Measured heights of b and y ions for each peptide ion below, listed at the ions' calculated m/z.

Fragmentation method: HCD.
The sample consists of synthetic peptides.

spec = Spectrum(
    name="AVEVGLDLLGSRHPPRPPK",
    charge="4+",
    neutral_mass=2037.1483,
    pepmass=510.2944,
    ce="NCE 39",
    ms2={147.113: (48, "y1"), 171.113: (91, "b2"), 244.166: (25, "y2"), 249.163: (7, "y4^2"), 300.155: (19, "b3"), 341.218: (27, "y3"), 346.216: (17, "y6^2"), 399.224: (17, "b4"), 482.268: (9, "b14^3"), 528.311: (13, "y14^3"), 536.312: (8, "y9^2"), 547.318: (8, "y15^3"), 564.823: (63, "y10^2"), 594.372: (17, "y5"), 621.365: (71, "y11^2"), 674.373: (21, "b13^2"), 677.907: (75, "y12^2"), 691.425: (43, "y6"), 735.420: (100, "y13^2"), 771.425: (14, "b15^2"), 791.962: (10, "y14^2"), 820.473: (96, "y15^2"), 828.484: (13, "y7"), 870.007: (8, "y16^2")}
)

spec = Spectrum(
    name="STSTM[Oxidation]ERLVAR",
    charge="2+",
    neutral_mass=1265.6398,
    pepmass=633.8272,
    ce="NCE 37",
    ms2={175.119: (100, "y1"), 189.087: (45, "b2"), 246.156: (20, "y2"), 307.708: (40, "y5^2"), 345.224: (13, "y3"), 372.230: (19, "y6^2"), 458.309: (28, "y4"), 1092.535: (9, "b10")}
)

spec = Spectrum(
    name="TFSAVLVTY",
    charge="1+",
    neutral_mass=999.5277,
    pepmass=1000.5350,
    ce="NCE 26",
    ms2={182.081: (2, "y1"), 249.123: (4, "b2"), 283.129: (16, "y2"), 336.155: (4, "b3"), 382.197: (3, "y3"), 407.193: (24, "b4"), 495.281: (6, "y4"), 506.261: (65, "b5"), 594.350: (3, "y5"), 619.345: (100, "b6"), 718.413: (51, "b7"), 819.461: (22, "b8")}
)

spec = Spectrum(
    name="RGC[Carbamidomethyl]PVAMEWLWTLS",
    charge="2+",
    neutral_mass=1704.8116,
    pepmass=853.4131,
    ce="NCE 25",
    ms2={214.130: (1, "b2"), 219.134: (16, "y2"), 320.182: (12, "y3"), 374.160: (6, "b3"), 386.683: (1, "b7^2"), 451.205: (8, "b8^2"), 506.261: (16, "y4"), 544.244: (41, "b9^2"), 570.282: (16, "b5"), 600.786: (56, "b10^2"), 619.345: (2, "y5"), 641.319: (12, "b6"), 693.826: (31, "b11^2"), 744.350: (31, "b12^2"), 772.359: (20, "b7"), 800.892: (1, "b13^2"), 805.424: (1, "y6"), 901.402: (46, "b8"), 1087.481: (52, "b9"), 1200.565: (100, "b10"), 1386.645: (35, "b11"), 1487.692: (9, "b12")}
)

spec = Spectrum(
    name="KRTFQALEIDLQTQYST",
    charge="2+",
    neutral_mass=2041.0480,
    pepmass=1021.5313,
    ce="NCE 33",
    ms2={120.066: (7, "y1"), 207.098: (17, "y2"), 285.203: (6, "b2"), 370.161: (12, "y3"), 487.775: (19, "b8^2"), 498.219: (8, "y4"), 533.319: (5, "b4"), 544.317: (9, "b9^2"), 601.830: (73, "b10^2"), 658.372: (26, "b11^2"), 661.378: (23, "b5"), 722.401: (36, "b12^2"), 732.415: (23, "b6"), 772.925: (25, "b13^2"), 836.954: (30, "b14^2"), 845.499: (45, "b7"), 918.486: (17, "b15^2"), 962.002: (4, "b16^2"), 974.542: (73, "b8"), 1087.626: (31, "b9"), 1202.653: (100, "b10"), 1315.737: (28, "b11"), 1443.795: (22, "b12")}
)

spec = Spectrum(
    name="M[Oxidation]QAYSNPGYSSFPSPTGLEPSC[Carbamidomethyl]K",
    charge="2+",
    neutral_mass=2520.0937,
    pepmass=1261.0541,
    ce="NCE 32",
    ms2={147.113: (2, "y1"), 276.101: (58, "b2"), 307.143: (14, "y2"), 347.138: (88, "b3"), 394.175: (9, "y3"), 491.228: (100, "y4"), 510.202: (29, "b4"), 597.234: (7, "b5"), 620.271: (18, "y5"), 711.277: (13, "b6"), 733.355: (5, "y6"), 790.376: (17, "y7"), 808.329: (2, "b7"), 865.351: (4, "b8"), 891.424: (4, "y8"), 905.919: (6, "y17^2"), 988.477: (47, "y9"), 1028.414: (7, "b9"), 1075.509: (9, "y10"), 1115.446: (2, "b10"), 1172.562: (82, "y11"), 1319.630: (16, "y12"), 1349.547: (2, "b12"), 1406.662: (12, "y13"), 1493.694: (19, "y14"), 1656.757: (4, "y15"), 1713.779: (5, "y16"), 1810.832: (27, "y17"), 1924.875: (2, "y18")}
)

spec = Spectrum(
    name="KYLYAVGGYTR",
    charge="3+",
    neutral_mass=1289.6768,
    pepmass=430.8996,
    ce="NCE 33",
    ms2={175.119: (13, "y1"), 220.119: (3, "y3^2"), 248.629: (1, "y4^2"), 276.167: (15, "y2"), 292.166: (2, "b2"), 326.674: (1, "y6^2"), 405.250: (6, "b3"), 439.230: (11, "y3"), 496.251: (17, "y4"), 553.273: (100, "y5"), 568.313: (10, "b4"), 639.350: (33, "b5"), 652.341: (9, "y6"), 723.378: (1, "y7"), 738.419: (1, "b6"), 795.440: (1, "b7"), 852.461: (1, "b8"), 886.442: (1, "y8")}
)

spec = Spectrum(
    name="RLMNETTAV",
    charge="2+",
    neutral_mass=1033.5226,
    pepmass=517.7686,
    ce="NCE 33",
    ms2={118.086: (82, "y1"), 189.123: (78, "y2"), 258.142: (5, "b4^2"), 270.192: (13, "b2"), 290.171: (3, "y3"), 322.663: (14, "b5^2"), 373.187: (4, "b6^2"), 391.219: (2, "y4"), 401.233: (32, "b3"), 515.276: (78, "b4"), 644.318: (100, "b5"), 745.366: (51, "b6"), 846.414: (88, "b7"), 917.451: (71, "b8")}
)

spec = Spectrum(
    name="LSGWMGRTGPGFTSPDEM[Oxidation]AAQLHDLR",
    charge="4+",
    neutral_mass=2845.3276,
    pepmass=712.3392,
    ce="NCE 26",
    ms2={175.119: (16, "y1"), 201.123: (57, "b2"), 258.145: (6, "b3"), 288.203: (60, "y2"), 403.230: (11, "y3"), 426.738: (5, "y7^2"), 444.224: (17, "b4"), 462.257: (5, "y8^2"), 471.226: (20, "y12^3"), 500.237: (6, "y13^3"), 540.289: (20, "y4"), 600.296: (16, "y10^2"), 624.303: (5, "b12^2"), 634.300: (12, "y17^3"), 653.373: (15, "y5"), 657.809: (12, "y11^2"), 674.827: (18, "b13^2"), 706.335: (100, "y12^2"), 718.343: (12, "b14^2"), 749.851: (24, "y13^2"), 758.031: (41, "y21^3"), 781.432: (20, "y6"), 800.375: (24, "y14^2"), 801.711: (62, "y22^3"), 852.469: (16, "y7"), 873.909: (10, "y15^2"), 882.744: (44, "y24^3"), 889.435: (12, "b8"), 911.755: (37, "y25^3"), 923.506: (13, "y8"), 946.456: (10, "b9"), 1247.599: (6, "b12"), 1411.663: (7, "y12")}
)

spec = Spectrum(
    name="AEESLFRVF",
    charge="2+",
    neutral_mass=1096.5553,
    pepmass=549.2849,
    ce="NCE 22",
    ms2={166.086: (24, "y1"), 201.087: (84, "b2"), 265.155: (14, "y2"), 330.130: (24, "b3"), 341.208: (2, "y5^2"), 417.162: (10, "b4"), 417.211: (15, "b7^2"), 421.256: (28, "y3"), 449.245: (16, "y7^2"), 466.745: (9, "b8^2"), 513.766: (6, "y8^2"), 530.246: (14, "b5"), 568.324: (89, "y4"), 677.314: (5, "b6"), 681.408: (28, "y5"), 768.440: (69, "y6"), 833.415: (21, "b7"), 897.483: (100, "y7"), 932.484: (27, "b8"), 1026.526: (2, "y8")}
)